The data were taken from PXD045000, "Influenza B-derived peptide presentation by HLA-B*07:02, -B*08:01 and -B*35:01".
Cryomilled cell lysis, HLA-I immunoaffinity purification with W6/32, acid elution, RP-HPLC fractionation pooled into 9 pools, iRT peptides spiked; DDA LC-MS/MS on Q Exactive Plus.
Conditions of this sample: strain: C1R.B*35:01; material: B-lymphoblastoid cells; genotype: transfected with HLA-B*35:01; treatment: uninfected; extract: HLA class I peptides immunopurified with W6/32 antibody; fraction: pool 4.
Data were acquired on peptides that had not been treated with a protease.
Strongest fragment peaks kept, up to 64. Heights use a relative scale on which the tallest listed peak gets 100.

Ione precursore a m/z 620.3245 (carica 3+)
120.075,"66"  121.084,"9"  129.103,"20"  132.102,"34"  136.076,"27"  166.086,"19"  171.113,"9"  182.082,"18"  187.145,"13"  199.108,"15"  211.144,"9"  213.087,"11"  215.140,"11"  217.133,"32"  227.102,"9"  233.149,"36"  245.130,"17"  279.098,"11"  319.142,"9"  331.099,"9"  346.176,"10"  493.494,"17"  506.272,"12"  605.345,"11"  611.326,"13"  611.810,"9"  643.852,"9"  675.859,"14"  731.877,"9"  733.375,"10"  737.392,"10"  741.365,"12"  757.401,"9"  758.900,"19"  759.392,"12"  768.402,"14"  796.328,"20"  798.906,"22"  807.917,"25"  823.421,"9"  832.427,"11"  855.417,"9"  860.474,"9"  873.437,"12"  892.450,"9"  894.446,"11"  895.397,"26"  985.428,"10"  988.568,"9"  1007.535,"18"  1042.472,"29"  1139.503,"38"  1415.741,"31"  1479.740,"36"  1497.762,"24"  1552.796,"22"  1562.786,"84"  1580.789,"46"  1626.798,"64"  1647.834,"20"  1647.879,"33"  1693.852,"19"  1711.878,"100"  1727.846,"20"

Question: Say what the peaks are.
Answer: y1 132.102; y2 233.149; y13++ 807.917; y14 1711.878; b2 245.130; b6 757.401; b7 894.446; b8 1007.535; b11++ 675.859; b12 1497.762; b13 1626.798; b14 1727.846; y2-H2O 215.140; y13-H2O++ 798.906; y14-CH4SO 1647.879; y14-H2O 1693.852; b12-H2O 1479.740; b14-H2O++ 855.417; a2 217.133; a3 346.176

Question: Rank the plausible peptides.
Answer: FPENLRHLKNTM(ox)ETI [0.99]